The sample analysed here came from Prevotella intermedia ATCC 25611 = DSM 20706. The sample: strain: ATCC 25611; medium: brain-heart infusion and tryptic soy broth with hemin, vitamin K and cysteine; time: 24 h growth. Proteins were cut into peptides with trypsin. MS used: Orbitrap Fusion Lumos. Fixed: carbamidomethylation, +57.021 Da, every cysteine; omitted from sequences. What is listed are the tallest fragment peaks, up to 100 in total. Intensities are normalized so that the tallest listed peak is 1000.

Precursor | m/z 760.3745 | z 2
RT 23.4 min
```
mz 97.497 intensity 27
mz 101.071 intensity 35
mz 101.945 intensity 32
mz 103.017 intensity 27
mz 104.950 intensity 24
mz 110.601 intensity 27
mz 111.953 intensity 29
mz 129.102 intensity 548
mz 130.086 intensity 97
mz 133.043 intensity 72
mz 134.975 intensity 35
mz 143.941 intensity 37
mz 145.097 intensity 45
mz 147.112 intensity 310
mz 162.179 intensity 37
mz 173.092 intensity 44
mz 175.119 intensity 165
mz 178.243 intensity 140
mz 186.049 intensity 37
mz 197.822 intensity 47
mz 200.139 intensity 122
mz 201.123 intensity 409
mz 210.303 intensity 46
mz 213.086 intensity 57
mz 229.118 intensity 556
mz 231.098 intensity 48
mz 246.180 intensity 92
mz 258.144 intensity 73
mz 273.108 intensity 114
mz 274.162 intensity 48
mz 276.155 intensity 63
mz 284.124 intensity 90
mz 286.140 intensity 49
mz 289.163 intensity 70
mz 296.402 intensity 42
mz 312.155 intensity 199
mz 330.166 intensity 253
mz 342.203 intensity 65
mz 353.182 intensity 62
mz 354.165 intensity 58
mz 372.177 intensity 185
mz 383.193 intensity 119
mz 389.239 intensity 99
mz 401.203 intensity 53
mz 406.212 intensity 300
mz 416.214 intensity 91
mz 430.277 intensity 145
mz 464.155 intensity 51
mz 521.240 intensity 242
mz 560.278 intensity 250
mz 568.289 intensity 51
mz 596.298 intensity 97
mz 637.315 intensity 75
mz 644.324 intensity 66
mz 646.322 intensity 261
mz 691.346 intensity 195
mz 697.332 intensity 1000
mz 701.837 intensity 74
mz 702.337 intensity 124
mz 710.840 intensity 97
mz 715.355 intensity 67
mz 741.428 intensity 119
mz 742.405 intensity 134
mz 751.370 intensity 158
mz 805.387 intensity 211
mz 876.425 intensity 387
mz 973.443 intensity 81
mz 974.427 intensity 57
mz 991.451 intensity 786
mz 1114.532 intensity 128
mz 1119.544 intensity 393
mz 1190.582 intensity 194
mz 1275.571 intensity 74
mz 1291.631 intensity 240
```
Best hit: VETAKDANGLDCVK (99%)
Modifications: only the fixed ones; Chemical formula: C62H106N18O24S; Calculated monoisotopic mass: 1518.7348 Da; Share of listed intensity explained: 69%; Bond coverage: 12 of 13; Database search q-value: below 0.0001; Measured neutral mass: 1518.734 Da; Stretches of unproven order: G9-L10
Explained peaks: 147.112 y1 | 246.180 y2 | 406.212 y3 | 521.240 y4 | 691.346 y6 | 805.387 y7 | 876.425 y8 | 991.451 y9 | 1119.544 y10 | 560.278 y10++ | 1190.582 y11 | 1291.631 y12 | 646.322 y12++ | 710.840 y13++ | 229.118 b2 | 330.166 b3 | 401.203 b4 | 644.324 b6 | 715.355 b7 | 1114.532 b11 | 129.102 y1-H2O | 130.086 y1-NH3 | 973.443 y9-H2O | 974.427 y9-NH3 | 637.315 y12-H2O++ | 701.837 y13-H2O++ | 312.155 b3-H2O | 383.193 b4-H2O | 201.123 a2 | 751.370 parent-H2O++ | 145.097 int(TA-CO) | 173.092 int(TA) | 200.139 int(AK) | 213.086 int(ET-H2O) | 231.098 int(ET) | 286.140 int(GLD) | 416.214 int(TAKD) | 133.043 imm. C(cam) | 702.337 y13-H2O++ iso1